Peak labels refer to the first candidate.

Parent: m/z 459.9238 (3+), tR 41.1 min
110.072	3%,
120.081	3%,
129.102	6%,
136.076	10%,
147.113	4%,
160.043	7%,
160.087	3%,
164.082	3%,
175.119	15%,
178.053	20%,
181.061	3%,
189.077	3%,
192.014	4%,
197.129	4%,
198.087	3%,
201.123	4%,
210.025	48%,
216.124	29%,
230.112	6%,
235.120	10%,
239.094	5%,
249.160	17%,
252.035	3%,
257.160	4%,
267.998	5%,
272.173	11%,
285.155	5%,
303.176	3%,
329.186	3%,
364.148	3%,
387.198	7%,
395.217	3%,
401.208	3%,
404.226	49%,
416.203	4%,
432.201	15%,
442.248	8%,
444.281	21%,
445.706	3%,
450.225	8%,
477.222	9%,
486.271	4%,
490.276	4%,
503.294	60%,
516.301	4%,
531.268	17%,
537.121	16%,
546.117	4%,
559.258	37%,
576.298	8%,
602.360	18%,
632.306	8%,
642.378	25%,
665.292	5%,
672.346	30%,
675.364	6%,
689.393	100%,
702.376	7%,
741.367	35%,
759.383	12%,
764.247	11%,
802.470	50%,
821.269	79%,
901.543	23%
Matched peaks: H immonium at 110.072; y1 at 175.119; IS internal at 201.123; b4-H2O^2 at 230.112; PH internal at 235.120; y2 at 303.176; y3-NH3 at 387.198; y3 at 404.226; b4 at 477.222; y4-NH3 at 486.271; y4 at 503.294; b5-NH3 at 559.258; b5 at 576.298; y5 at 602.360; b6-NH3 at 672.346; y6 at 689.393; b7-NH3 at 759.383; y7 at 802.470; y8 at 901.543
Likeliest peptide: QNPHVISVVTQR - high, 99%
Modified residues: none | Elemental formula: C59H100N20O18 | Calculated mass: 1376.7524 Da | Explained intensity: 48% | Protein: AB hydrolase-1 domain-containing protein (CHLRE_12g489200v5, A0A2K3D289) | Precursor neutral mass: 1376.750 Da

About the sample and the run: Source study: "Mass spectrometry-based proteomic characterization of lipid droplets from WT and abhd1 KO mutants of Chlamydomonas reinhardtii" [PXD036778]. The material is from Chlamydomonas reinhardtii. Sample details: material: isolated lipid droplets; treatment: nitrogen starvation; genotype: wild type. Proteolysis was carried out with trypsin. The mass spectrometer used for acquisition was Q Exactive HF.